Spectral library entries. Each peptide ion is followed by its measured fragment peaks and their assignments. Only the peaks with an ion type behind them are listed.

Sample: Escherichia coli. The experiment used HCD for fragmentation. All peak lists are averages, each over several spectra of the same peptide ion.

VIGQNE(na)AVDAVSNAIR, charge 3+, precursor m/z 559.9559
101.071 6 = Q immonium
112.087 9 = R-NH3 immonium
157.109 6 = y(1)-H2O
157.134 17 = int. AI-CO
158.092 15 = y(1)-NH3
159.077 11 = int. DA-CO
175.119 100 = y(1)
185.129 11 = int. AI
185.165 72 = a(2)
187.072 10 = int. DA
202.082 11 = int. SN
213.160 19 = b(2)
271.177 16 = y(2)-NH3
273.120 26 = int. SNA
288.204 10 = y(2)
342.214 8 = y(3)-NH3
359.240 9 = y(3)
473.284 10 = y(4)
543.291 8 = y(5)-NH3
640.815 6 = y(12)++
659.384 13 = y(6)
663.306 7 = b(6)
706.348 7 = a(7)
730.423 19 = y(7)
733.353 87 = y(14)++
734.344 24 = b(7)
789.896 16 = y(15)++
845.447 11 = y(8)
948.439 23 = b(9)
1019.483 9 = b(10)
Reliability: 99%

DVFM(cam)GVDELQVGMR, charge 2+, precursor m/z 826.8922
120.081 75 = F immonium
158.092 10 = y(1)-NH3
175.119 26 = y(1)
187.108 59 = a(2)
215.103 25 = b(2)
228.134 5 = int. QV
288.134 9 = int. VGM
289.133 4 = y(2)-NH3
346.153 7 = y(3)-NH3
362.171 6 = b(3)
363.180 19 = y(3)
462.248 14 = y(4)
474.235 5 = y(8)++
590.308 14 = y(5)
703.392 22 = y(6)
814.424 5 = y(7)-H2O
832.434 31 = y(7)
947.461 100 = y(8)
1046.530 13 = y(9)
1103.551 40 = y(10)
Reliability: 99%